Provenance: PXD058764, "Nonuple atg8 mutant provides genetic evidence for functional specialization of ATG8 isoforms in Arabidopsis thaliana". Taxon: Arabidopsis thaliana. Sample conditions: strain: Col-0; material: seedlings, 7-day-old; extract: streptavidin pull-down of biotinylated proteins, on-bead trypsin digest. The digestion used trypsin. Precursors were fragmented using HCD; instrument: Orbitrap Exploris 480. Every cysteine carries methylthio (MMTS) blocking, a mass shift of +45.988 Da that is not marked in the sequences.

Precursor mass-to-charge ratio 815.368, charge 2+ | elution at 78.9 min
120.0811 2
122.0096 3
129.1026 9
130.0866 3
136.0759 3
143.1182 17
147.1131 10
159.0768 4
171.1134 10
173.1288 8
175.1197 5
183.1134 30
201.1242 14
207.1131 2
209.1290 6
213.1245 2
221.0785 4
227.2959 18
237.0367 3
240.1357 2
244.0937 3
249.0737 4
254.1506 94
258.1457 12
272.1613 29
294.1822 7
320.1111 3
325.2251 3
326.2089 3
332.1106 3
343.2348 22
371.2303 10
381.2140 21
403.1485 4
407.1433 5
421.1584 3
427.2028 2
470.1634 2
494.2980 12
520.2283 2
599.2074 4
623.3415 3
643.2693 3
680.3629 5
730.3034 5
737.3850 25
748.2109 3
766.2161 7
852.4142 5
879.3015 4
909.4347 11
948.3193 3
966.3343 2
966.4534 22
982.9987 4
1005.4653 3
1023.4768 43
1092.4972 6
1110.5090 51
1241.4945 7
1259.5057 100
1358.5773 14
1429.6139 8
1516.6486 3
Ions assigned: 147.1131: y1 +K; 294.1822: y2 +F; 381.2140: y3 +S; 494.2980: y4 +I; 623.3415: y5 +E; 680.3629: y6 +G; 737.3850: y7 +G; 852.4142: y8 +D; 909.4347: y9 +G; 966.4534: y10 +G; 1023.4768: y11 +G; 1110.5090: y12 +S; 1259.5057: y13 +C; 1358.5773: y14 +V; 1429.6139: y15 +A; 1516.6486: y16 +S; 201.1242: b2 +LS; 272.1613: b3 +A; 371.2303: b4 +V; 520.2283: b5 +C; 129.1026: y1-H2O; 130.0866: y1-NH3; 1005.4653: y11-H2O; 1092.4972: y12-H2O; 1241.4945: y13-H2O; 183.1134: b2-H2O; 254.1506: b3-H2O; 173.1288: a2; 343.2348: a4; 143.1182: int. AV-CO; 159.0768: int. SA; 171.1134: int. AV; 221.0785: int. VC-CO; 237.0367: int. CS; 240.1357: int. SAV-H2O; 244.0937: int. GGE; 249.0737: int. VC; 258.1457: int. SAV; 320.1111: int. AVC; 407.1433: int. SAVC; 120.0811: imm F
Ranking:
- LSAVCSGGGDGGEISFK (99%)
Molecular formula: C67H108N18O25S2; Theoretical neutral mass: 1628.7174 Da; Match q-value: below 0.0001; Stretches of unproven order: none